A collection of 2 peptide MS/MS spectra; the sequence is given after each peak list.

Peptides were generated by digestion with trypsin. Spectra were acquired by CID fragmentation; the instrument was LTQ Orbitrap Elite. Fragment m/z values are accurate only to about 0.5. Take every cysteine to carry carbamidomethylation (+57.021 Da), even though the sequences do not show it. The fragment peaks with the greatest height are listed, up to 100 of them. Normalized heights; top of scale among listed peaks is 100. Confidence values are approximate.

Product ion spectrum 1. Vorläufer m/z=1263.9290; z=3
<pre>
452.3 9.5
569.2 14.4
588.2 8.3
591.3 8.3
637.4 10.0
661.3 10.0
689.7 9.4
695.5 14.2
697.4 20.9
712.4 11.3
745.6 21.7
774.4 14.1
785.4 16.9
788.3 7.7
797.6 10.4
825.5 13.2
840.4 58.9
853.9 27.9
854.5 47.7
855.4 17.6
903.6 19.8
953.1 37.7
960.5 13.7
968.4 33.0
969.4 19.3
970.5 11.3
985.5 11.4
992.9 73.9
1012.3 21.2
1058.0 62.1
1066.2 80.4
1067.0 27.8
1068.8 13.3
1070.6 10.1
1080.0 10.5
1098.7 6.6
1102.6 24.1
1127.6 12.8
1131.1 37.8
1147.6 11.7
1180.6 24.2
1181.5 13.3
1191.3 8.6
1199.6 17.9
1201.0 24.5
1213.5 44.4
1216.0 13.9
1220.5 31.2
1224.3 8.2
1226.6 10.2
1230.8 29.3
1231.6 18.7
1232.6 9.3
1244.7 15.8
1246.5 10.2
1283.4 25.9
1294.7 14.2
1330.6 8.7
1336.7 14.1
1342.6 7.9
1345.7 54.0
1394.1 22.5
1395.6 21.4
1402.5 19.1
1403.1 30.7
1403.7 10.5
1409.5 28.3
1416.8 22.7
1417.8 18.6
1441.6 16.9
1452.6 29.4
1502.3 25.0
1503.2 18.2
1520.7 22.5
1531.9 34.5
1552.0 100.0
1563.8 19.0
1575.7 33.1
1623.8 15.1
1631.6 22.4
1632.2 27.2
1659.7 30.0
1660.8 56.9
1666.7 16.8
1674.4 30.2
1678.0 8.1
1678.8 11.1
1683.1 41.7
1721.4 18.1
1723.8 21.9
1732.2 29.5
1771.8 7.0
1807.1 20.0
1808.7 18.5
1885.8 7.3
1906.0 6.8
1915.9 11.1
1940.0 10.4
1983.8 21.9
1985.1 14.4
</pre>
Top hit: TPEVTCVVVDVSQEDPEVQFNWYVDGVEVHN[Deamidated]AK 85%
Elemental formula: C167H249N41O58S
Stretches of unproven order: T1-E3, V4-T5, S12-D15, P16-E17, N21-D25, V27-E28, H30-K33
Identified fragments:
452.3 y4-H2O
569.2 y5
797.6 y7
840.4 y14^2
854.5 y8
855.4 y8+i
985.5 b9
992.9 b18^2
1066.2 y18^2
1199.6 b11
1345.7 y23^2
1403.1 y24^2
1452.6 y25^2
1502.3 y26^2
1531.9 y13
1552.0 y27^2
1632.2 y28^2
1660.8 b29^2
1678.8 y14
1732.2 y30^2
1906.0 y16
1983.8 b18

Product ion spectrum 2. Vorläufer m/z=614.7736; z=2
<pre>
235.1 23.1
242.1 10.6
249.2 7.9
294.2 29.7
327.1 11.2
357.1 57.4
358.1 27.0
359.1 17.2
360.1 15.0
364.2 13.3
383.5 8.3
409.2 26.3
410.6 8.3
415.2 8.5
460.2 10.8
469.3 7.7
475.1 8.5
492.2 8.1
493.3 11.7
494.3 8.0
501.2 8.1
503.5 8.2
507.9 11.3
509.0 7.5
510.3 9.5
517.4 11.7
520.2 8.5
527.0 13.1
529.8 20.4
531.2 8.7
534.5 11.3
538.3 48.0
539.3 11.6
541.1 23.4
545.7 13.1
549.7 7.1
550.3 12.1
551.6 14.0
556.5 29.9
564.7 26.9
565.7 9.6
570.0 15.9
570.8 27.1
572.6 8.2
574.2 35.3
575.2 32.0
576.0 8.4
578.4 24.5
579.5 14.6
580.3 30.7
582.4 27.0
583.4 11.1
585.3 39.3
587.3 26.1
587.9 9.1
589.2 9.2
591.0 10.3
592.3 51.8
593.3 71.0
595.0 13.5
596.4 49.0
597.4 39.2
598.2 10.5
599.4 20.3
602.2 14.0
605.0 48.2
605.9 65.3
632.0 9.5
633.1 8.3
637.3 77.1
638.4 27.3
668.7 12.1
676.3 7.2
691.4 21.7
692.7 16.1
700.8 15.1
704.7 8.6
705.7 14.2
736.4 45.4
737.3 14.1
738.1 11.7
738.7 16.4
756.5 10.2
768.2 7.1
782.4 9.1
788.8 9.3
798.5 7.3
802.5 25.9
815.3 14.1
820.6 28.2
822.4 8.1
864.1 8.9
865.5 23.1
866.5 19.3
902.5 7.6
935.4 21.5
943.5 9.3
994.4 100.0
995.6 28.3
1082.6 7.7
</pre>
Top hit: SM[Oxidation]Q[Deamidated]DLVEDFK 98%
Elemental formula: C52H81N11O21S
Stretches of unproven order: S1-M2, D4-L5
Identified fragments:
235.1 b2
294.2 y2
364.2 b3
409.2 y3
520.2 y4-H2O
538.3 y4
539.3 y4+i
574.2 b5-H2O
592.3 b5
605.9 p-H2O^2
637.3 y5
638.4 y5+i
691.4 b6
865.5 y7
935.4 b8
994.4 y8
995.6 y8+i
1082.6 b9